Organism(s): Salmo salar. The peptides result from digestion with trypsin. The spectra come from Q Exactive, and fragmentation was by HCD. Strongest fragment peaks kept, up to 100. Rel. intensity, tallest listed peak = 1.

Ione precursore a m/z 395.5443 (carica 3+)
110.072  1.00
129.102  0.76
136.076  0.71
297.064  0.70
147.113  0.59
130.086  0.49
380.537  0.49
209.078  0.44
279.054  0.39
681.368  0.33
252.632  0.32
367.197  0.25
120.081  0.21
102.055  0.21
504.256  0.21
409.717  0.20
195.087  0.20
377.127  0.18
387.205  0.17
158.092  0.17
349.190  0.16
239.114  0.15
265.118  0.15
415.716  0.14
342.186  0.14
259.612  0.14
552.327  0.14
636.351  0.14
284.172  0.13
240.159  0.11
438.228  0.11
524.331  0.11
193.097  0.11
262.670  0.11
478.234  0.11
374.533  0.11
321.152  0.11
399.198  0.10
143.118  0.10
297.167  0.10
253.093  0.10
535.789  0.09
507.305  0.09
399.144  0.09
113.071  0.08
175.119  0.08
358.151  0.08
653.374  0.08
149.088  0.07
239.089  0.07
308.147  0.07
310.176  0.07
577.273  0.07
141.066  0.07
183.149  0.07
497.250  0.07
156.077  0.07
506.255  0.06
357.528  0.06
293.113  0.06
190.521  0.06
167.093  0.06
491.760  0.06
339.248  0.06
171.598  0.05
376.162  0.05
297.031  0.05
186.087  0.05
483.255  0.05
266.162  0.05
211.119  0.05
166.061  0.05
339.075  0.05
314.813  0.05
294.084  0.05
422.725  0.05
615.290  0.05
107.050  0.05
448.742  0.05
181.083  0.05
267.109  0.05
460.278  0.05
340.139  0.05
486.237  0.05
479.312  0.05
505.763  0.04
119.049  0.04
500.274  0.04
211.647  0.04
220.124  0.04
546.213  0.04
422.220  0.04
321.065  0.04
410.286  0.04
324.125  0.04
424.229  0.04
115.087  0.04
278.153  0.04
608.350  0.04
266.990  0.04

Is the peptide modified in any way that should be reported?
Yes (carbamidomethylation on the N-terminus).

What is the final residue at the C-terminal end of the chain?
Lysine, i.e. K.

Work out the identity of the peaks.
102.055: imm(E)
110.072: imm(H)
129.102: y1-H2O
130.086: y1-NH3
136.076: imm(Y)
147.113: y1
158.092: a2
171.598: b3²⁺
186.087: b2
211.119: b4-H2O²⁺
220.124: b4²⁺
252.632: y4²⁺
308.147: y5-H2O²⁺
310.176: y2
342.186: b3
357.528: y9³⁺
358.151: internal-HGY
367.197: y3
409.717: b7²⁺
422.220: y7²⁺
438.228: b8²⁺
491.760: y8-NH3²⁺
500.274: y8²⁺
504.256: y4
524.331: a5
535.789: y9²⁺
552.327: b5
615.290: y5-H2O
653.374: a6
681.368: b6

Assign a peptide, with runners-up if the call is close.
{"(cam)-GARPIEHGYK": "probable"}